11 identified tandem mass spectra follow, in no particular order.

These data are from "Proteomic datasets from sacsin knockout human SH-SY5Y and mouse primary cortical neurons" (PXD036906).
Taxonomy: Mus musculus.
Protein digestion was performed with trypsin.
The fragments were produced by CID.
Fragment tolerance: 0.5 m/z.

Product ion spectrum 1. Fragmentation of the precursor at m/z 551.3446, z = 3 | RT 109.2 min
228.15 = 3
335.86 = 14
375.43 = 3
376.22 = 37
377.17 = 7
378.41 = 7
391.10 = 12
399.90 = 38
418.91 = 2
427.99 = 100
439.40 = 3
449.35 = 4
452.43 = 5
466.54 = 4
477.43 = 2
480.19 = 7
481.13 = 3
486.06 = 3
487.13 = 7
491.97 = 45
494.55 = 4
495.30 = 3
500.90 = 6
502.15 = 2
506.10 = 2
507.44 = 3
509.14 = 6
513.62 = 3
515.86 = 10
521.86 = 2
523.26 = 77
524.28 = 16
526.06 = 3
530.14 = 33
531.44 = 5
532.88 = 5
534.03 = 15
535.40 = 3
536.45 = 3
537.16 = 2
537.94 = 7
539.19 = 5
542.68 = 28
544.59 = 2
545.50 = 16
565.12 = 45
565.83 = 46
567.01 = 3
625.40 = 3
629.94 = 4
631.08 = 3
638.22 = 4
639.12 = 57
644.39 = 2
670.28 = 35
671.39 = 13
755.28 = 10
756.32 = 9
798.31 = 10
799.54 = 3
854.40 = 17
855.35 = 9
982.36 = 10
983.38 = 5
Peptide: [TMT6plex]-AILDLVQFFK[TMT6plex] [high]
Backbone bonds with an ion: 5 of 9 | Order not fixed by the main ion series: A1-L5
Interpreted peaks: 427.99 b6++ | 523.26 y2 | 639.12 b9++ | 565.83 b8++ | 491.97 b7++ | 399.90 y4++ | 376.22 y1 | 670.28 y3 | 854.40 b6 | 524.28 y2 isotope | 545.50 precursor-H2O+++ | 335.86 y3++ | 671.39 y3 isotope | 755.28 b5 | 982.36 b7 | 798.31 y4 | 855.35 b6 isotope | 377.17 y1 isotope | 983.38 b7 isotope | 449.35 y5++

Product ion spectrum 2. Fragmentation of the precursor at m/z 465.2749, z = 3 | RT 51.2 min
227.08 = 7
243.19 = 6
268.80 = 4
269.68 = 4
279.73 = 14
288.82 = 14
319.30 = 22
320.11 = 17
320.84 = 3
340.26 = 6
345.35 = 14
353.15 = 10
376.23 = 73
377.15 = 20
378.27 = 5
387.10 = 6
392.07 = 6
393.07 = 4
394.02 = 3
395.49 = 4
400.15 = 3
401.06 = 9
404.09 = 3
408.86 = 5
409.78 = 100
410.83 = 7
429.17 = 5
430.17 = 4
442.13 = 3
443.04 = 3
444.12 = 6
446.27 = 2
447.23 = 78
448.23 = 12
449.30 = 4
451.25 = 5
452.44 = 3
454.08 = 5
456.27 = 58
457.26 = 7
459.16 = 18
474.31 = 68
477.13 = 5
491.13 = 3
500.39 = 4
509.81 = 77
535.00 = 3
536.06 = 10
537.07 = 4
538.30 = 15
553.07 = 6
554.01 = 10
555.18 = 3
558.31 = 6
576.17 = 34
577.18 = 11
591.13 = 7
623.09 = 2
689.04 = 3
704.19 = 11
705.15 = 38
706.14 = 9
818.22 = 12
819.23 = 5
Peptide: [TMT6plex]-AFEQLEAK[TMT6plex] [high]
Backbone bonds with an ion: 4 of 7 | Order not fixed by the main ion series: A1-Q4
Interpreted peaks: 447.23 y2 | 509.81 b7++ | 376.23 y1 | 474.31 b6++ | 705.15 b4 | 576.17 y3 | 377.15 y1 isotope | 459.16 precursor-H2O+++ | 538.30 y7-H2O++ | 345.35 y4++ | 288.82 y3++ | 818.22 b5 | 353.15 b4++ | 706.14 b4 isotope | 819.23 b5 isotope

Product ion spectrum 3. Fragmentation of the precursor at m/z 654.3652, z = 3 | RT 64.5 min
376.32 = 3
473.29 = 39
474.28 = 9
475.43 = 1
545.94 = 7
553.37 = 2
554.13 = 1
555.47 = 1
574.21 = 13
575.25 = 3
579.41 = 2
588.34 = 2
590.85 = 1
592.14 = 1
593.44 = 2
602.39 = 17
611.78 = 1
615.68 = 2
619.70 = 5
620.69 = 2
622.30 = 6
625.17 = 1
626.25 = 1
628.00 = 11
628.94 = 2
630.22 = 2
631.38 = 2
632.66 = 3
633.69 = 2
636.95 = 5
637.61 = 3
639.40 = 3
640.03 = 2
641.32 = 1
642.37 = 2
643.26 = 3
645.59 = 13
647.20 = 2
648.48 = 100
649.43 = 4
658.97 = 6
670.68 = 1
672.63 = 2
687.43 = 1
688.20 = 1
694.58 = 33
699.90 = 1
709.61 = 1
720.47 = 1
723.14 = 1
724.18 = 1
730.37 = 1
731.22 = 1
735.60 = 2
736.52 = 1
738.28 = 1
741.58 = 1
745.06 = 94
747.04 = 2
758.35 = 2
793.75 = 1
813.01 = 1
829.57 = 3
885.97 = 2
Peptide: [TMT6plex]-C[Carbamidomethyl]DSLAQEGLLATPK[TMT6plex] [high]
Backbone bonds with an ion: 6 of 13 | Order not fixed by the main ion series: C1-G8
Interpreted peaks: 648.48 precursor-H2O+++ | 745.06 b12++ | 473.29 y2 | 694.58 b11++ | 602.39 b9++ | 645.59 y4 | 574.21 y3 or b3-H2O | 474.28 y2 isotope | 545.94 b8++ | 658.97 b10++ | 376.32 y1

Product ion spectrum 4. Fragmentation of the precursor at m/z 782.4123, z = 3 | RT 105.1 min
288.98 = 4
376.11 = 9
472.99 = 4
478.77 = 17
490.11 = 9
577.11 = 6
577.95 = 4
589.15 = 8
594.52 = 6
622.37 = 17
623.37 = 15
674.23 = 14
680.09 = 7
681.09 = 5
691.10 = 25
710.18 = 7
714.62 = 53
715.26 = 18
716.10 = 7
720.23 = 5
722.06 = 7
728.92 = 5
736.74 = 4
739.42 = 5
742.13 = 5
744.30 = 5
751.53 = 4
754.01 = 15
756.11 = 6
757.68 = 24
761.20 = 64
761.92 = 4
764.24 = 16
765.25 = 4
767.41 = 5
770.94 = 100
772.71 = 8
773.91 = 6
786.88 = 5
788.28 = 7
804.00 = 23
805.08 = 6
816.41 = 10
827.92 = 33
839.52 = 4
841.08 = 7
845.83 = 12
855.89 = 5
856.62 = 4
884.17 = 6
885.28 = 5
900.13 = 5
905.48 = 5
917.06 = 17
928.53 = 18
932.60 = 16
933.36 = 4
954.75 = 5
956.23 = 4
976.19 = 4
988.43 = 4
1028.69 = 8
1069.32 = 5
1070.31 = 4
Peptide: [TMT6plex]-WEQVLALC[Carbamidomethyl]QAIINSNSNR [high]
Backbone bonds with an ion: 8 of 17 | Order not fixed by the main ion series: W1-A6, L7-Q9, S16-R18
Interpreted peaks: 770.94 b11++ | 714.62 b10++ | 827.92 b12++ | 691.10 y6 | 804.00 y7 | 928.53 b14++ | 478.77 b6++ | 674.23 y6-NH3 | 490.11 y4 | 376.11 y3 | 577.11 y5 | 805.08 y7 isotope | 988.43 y9

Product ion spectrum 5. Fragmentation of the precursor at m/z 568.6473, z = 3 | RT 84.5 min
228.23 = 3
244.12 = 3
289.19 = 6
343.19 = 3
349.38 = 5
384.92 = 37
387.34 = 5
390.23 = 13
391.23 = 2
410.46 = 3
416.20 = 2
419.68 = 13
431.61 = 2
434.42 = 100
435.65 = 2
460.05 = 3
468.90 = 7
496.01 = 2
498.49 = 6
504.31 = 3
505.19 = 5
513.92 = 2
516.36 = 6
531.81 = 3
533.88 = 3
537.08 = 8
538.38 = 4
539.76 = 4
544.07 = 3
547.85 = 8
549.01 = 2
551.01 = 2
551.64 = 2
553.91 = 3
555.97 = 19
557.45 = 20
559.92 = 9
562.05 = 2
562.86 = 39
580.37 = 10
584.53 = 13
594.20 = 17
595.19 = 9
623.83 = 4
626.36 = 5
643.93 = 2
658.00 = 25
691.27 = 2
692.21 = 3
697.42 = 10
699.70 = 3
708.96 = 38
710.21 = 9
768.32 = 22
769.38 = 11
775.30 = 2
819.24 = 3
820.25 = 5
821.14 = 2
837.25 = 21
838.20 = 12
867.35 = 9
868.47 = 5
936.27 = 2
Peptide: [TMT6plex]-VTPVAAVQDGFTNR [high]
Backbone bonds with an ion: 7 of 13 | Order not fixed by the main ion series: V1-V4, Q8-D9, T12-R14
Interpreted peaks: 434.42 b7++ | 562.86 precursor-H2O+++ | 384.92 b6++ | 658.00 b11++ | 768.32 b6 | 837.25 y7 | 555.97 b9++ | 594.20 y5 | 390.23 y3 | 584.53 b10++ | 419.68 y7++ | 838.20 y7 isotope | 769.38 b6 isotope | 697.42 b5 | 580.37 y11-H2O++ | 867.35 b7 | 537.08 y4 | 868.47 b7 isotope | 626.36 b4 | 539.76 y10++ | 504.31 y9++ | 692.21 y6-NH3 | 936.27 y8 | 391.23 y3 isotope

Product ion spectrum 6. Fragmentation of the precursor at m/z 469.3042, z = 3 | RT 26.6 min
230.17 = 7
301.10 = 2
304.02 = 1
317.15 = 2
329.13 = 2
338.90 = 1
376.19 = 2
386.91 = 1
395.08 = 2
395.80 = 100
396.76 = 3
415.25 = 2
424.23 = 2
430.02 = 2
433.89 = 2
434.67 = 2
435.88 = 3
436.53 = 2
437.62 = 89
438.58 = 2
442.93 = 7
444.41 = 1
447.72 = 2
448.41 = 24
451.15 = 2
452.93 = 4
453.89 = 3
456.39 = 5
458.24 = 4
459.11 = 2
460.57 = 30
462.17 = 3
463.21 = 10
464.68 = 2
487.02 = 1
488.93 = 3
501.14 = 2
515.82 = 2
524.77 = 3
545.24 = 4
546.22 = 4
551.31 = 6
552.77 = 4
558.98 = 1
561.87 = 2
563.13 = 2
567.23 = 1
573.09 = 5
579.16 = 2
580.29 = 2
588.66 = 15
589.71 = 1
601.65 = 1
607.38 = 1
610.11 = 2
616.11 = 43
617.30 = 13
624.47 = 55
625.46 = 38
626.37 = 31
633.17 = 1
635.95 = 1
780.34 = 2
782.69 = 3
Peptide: [TMT6plex]-SLADGK[TMT6plex]K[TMT6plex] [fairly high]
Backbone bonds with an ion: 3 of 6 | Order not fixed by the main ion series: S1-L2, A3-D4, G5-K6
Interpreted peaks: 395.80 y3++ | 616.11 b4 | 617.30 b4 isotope | 463.21 precursor-H2O+++ | 488.93 y5++ | 376.19 y1 | 515.82 b6++

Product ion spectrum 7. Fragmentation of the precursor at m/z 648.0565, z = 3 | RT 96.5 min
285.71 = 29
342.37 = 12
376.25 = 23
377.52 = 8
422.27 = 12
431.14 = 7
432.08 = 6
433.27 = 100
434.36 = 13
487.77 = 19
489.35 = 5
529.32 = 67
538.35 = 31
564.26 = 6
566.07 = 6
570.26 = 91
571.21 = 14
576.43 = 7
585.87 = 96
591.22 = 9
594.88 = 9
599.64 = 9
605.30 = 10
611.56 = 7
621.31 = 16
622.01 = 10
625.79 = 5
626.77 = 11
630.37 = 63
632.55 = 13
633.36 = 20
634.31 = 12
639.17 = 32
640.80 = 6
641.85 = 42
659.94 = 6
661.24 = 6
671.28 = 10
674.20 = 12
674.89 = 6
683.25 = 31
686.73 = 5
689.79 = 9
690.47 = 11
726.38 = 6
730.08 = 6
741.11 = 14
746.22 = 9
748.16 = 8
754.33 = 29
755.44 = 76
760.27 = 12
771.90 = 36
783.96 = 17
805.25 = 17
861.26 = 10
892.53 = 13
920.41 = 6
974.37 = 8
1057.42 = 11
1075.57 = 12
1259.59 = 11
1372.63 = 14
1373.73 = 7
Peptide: [TMT6plex]-C[Carbamidomethyl]SLASLLTIALHGK[TMT6plex] [high]
Backbone bonds with an ion: 11 of 13 | Order not fixed by the main ion series: C1-S2, L3-A4
Interpreted peaks: 433.27 y2 | 585.87 b9-H2O++ | 570.26 y3 | 755.44 b12++ | 529.32 b8-H2O++ | 630.37 b10++ | 538.35 b8++ | 683.25 y4 | 754.33 y5 | 285.71 y3++ | 376.25 y1 | 487.77 b7++ | 783.96 b13++ | 621.31 b10-H2O++ | 1372.63 b11 | 571.21 y3 isotope | 434.36 y2 isotope | 1075.57 b8 | 342.37 y4++ | 1057.42 b8-H2O | 1259.59 b10 | 861.26 b6 | 594.88 b9++ | 748.16 b5 | 377.52 y5++ | 974.37 b7 | 431.14 b6++ | 1373.73 b11 isotope | 661.24 b4 | 489.35 y12+++ | 686.73 b11++

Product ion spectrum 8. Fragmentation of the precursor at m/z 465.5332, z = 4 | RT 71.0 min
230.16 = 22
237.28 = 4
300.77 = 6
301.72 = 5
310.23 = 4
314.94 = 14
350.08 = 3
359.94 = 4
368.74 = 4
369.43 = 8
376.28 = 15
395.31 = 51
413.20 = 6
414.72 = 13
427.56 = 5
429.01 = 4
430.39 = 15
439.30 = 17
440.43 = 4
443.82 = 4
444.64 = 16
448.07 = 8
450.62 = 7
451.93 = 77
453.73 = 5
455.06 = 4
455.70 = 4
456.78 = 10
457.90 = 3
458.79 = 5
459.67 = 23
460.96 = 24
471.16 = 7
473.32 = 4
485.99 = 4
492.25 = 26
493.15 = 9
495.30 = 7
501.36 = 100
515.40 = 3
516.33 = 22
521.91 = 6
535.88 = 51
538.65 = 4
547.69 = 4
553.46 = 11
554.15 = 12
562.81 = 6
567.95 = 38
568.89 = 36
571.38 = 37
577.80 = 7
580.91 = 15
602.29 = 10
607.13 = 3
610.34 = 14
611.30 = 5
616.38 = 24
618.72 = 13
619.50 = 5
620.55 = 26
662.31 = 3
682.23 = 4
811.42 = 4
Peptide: [TMT6plex]-RLEAELEAVSRK[TMT6plex] [high]
Backbone bonds with an ion: 8 of 11 | Order not fixed by the main ion series: L2-E3, V9-R11
Interpreted peaks: 395.31 y5++ | 535.88 b7++ | 571.38 b8++ | 492.25 y11+++ | 616.38 y9++ | 459.67 y6++ | 516.33 y7++ | 376.28 y1 | 580.91 y8++ | 610.34 b3-H2O | 314.94 b3++ | 414.72 b5++ | 602.29 y3-NH3

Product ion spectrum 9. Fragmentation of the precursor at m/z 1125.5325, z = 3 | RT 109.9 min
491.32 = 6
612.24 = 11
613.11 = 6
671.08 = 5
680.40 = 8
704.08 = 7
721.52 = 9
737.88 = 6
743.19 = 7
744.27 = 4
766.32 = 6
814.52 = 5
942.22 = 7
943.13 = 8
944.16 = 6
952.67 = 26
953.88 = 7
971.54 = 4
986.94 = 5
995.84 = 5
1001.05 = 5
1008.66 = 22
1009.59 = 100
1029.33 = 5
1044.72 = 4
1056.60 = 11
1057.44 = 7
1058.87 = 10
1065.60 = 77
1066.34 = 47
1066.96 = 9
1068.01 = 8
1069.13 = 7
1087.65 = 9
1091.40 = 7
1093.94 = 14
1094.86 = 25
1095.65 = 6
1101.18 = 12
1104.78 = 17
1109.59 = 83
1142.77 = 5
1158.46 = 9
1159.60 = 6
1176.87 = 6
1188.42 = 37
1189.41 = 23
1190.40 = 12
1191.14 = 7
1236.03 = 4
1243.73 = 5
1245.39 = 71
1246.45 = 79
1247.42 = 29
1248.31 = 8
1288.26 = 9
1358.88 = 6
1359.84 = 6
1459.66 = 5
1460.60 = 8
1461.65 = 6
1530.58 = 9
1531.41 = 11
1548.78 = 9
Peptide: [TMT6plex]-DPAVMAQSEETAAEEDLLGPNC[Carbamidomethyl]YYDK[TMT6plex] [fairly high]
Backbone bonds with an ion: 12 of 25 | Order not fixed by the main ion series: D1-V4, A6-S8, E10-A12, E14-D16, N21-Y24, D25-K26
Interpreted peaks: 1065.60 b18++ | 1245.39 y8 | 1188.42 y7 | 952.67 b16++ | 1189.41 y7 isotope | 1008.66 b17++ | 1093.94 b19++ | 612.24 b4 | 1056.60 b18-H2O++ | 1158.46 b9 | 1530.58 b13 | 743.19 b5 | 1091.40 y6 | 491.32 y2 | 1159.60 b9 isotope | 1029.33 b8 | 1459.66 b12 | 744.27 b5 isotope

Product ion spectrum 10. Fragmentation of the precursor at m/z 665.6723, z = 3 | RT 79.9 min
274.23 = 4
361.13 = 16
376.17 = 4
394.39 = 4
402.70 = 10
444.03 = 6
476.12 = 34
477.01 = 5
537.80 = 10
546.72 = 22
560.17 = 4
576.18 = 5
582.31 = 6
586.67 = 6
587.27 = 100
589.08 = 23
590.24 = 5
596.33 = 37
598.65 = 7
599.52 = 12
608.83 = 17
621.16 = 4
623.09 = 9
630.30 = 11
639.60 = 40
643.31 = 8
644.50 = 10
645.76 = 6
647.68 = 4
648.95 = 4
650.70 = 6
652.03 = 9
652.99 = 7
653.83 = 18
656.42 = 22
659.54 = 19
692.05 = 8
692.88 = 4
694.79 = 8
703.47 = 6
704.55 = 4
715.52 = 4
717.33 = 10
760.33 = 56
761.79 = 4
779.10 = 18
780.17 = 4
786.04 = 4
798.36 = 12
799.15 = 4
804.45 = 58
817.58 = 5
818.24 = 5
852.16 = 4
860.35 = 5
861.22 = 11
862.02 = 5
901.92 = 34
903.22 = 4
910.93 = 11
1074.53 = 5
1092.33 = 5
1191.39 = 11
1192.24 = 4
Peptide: [TMT6plex]-FWESPDTVSQLDSVR [high]
Backbone bonds with an ion: 11 of 14 | Order not fixed by the main ion series: F1-E3, D6-T7
Interpreted peaks: 587.27 b8-H2O++ | 804.45 y7 | 760.33 b11++ | 639.60 b9++ | 596.33 b8++ | 476.12 y4 | 901.92 b14-H2O++ | 589.08 y5 | 546.72 b7++ | 659.54 precursor-H2O+++ | 779.10 b4 | 608.83 y11++ | 361.13 y3 | 910.93 b14++ | 861.22 b13++ | 1191.39 b8 | 402.70 y7++ | 717.33 y6 | 537.80 b7-H2O++ | 652.03 y12++ | 643.31 y12-H2O++ | 694.79 b10-H2O++ | 692.05 b3 | 1092.33 b7 | 590.24 y5 isotope | 477.01 y4 isotope | 692.88 b3 isotope | 780.17 b4 isotope | 560.17 y10++ | 1192.24 b8 isotope | 274.23 y2

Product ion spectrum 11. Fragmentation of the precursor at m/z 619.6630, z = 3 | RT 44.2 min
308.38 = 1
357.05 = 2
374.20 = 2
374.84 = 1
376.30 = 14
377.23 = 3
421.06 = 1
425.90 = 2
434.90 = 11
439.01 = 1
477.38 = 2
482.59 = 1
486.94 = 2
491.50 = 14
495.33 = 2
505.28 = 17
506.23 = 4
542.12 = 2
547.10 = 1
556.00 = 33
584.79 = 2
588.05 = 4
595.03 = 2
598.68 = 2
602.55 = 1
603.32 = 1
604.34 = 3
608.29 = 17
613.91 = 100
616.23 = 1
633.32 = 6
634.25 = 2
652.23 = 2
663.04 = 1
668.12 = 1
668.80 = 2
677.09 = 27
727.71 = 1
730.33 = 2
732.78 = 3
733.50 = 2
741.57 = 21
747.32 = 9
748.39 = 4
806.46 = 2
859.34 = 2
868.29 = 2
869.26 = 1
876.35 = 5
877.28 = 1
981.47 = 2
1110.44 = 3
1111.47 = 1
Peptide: [TMT6plex]-IGHDSELENQEK[TMT6plex] [high]
Backbone bonds with an ion: 6 of 11 | Order not fixed by the main ion series: I1-E6
Interpreted peaks: 613.91 precursor-H2O+++ | 556.00 b8++ | 677.09 b10++ | 741.57 b11++ | 505.28 y2 | 491.50 b7++ | 376.30 y1 | 434.90 b6++ | 747.32 y4 | 633.32 y3 | 876.35 y5 | 506.23 y2 isotope | 748.39 y4 isotope | 377.23 y1 isotope | 1110.44 b8 | 374.20 y4++ | 981.47 b7 | 868.29 b6 | 1111.47 b8 isotope | 869.26 b6 isotope | 877.28 y5 isotope